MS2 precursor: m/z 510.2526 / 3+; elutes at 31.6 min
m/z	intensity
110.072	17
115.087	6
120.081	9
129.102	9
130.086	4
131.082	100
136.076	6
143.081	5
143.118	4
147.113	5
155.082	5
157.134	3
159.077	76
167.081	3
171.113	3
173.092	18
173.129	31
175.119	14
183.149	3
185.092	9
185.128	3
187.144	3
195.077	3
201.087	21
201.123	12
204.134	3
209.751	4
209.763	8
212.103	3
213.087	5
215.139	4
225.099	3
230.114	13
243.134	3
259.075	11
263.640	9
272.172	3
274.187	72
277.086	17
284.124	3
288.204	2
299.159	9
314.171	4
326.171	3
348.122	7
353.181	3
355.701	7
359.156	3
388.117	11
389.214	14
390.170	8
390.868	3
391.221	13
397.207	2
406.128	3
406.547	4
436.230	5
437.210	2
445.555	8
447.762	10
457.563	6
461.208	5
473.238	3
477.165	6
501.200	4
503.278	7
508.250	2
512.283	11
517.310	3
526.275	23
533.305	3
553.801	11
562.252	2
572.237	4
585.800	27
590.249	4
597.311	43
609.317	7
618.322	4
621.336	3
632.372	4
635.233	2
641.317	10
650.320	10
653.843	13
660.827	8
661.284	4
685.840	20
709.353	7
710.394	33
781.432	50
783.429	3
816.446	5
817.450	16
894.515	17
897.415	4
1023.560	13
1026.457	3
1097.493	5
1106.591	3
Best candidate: SAAEM[Oxidation]ELALAHDVR, 99%
Modified residues: oxidation on M5
Calculated monoisotopic mass: 1527.7351 Da
Bond coverage: 12 of 13
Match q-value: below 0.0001
Source protein: Diaminopimelate decarboxylase (lysA2, Q0K660)
Taxon: Cupriavidus necator
Observed mass: 1527.736 Da
Residues whose order the peaks leave open: S1-A2
Labelled peaks: 131.082 a2; 159.077 b2; 274.187 y2; 781.432 y7; 597.311 y5; 710.394 y6; 585.800 y10^2; 526.275 y4; 201.087 internal AE; 685.840 y12^2; 173.092 internal AE-CO; 277.086 internal EM[Oxidation]; 110.072 imm(H); 894.515 y8; 389.214 y3; 175.119 y1; 653.843 y12-CH4SO^2; 230.114 b3; 391.221 y7^2; 1023.560 y9; 553.801 y10-CH4SO^2; 512.283 y9^2; 388.117 internal EM[Oxidation]E-H2O; 259.075 internal EM[Oxidation]-H2O; 650.320 y11^2; 641.317 y11-H2O^2; 447.762 y8^2; 263.640 y4^2; 299.159 y5^2; 390.170 internal M[Oxidation]EL; 348.122 internal AEM[Oxidation]; 355.701 y6^2; 503.278 y9-H2O^2; 457.563 y12^3; 477.165 internal AEM[Oxidation]E; 115.087 internal AA-CO; 143.081 internal AA; 461.208 internal M[Oxidation]ELA; 618.322 y11-CH4SO^2; 215.139 internal EL-CO; 314.171 internal ELA; 212.103 b3-H2O; 1106.591 y10-CH4SO; 243.134 internal EL; 157.134 internal LA-CO; 406.128 internal EM[Oxidation]E; 185.128 internal LA; 359.156 b4; 635.233 b6

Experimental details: The specimen is from Cupriavidus necator H16. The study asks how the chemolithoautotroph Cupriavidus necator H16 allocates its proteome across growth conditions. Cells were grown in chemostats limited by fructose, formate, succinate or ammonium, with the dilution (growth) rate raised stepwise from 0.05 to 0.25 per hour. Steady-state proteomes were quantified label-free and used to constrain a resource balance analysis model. Conditions of this sample: strain: H16 (DSM 428); genome: GCA_000009285.2; material: whole cells; setting: chemostat steady state; medium: minimal medium, ammonium limitation (fructose carbon source); dilution rate: 0.20 per hour. The protein sample was treated with trypsin for digestion. Tandem mass spectra were obtained on Q Exactive HF by means of HCD fragmentation.